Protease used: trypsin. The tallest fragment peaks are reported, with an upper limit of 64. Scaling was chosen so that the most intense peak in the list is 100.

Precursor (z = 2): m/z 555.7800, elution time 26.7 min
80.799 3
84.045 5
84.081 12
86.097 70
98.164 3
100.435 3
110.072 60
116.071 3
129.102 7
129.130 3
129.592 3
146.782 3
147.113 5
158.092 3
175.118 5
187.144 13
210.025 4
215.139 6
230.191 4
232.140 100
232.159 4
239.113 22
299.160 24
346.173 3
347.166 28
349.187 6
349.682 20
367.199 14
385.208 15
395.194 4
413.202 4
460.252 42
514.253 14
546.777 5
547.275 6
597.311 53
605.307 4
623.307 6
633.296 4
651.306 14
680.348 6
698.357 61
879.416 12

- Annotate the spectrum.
  175.12  y(1)
232.14  y(2)
347.17  y(3)
460.25  y(4)
597.31  y(5)
299.16  y(5)^2
698.36  y(6)
349.68  y(6)^2
413.20  b(4)
514.25  b(5)
651.31  b(6)
879.42  b(8)
158.09  y(1)-NH3
680.35  y(6)-H2O
395.19  b(4)-H2O
633.30  b(6)-H2O
84.05  a(1)
385.21  a(4)
546.78  parent-H2O^2
547.28  parent-NH3^2
187.14  int. TI-CO
215.14  int. TI
239.11  int. TH
86.10  Imm-L/I
110.07  Imm-H

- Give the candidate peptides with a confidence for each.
  [Gln->pyro-Glu]-QSTITHIDGR [almost certain]

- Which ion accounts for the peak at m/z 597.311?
  The ion y(5) gives the peak at m/z 597.311; it corresponds to the last 5 residues (HIDGR), charge 1+.

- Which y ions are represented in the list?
  y1, y2, y3, y4, y5 and y6.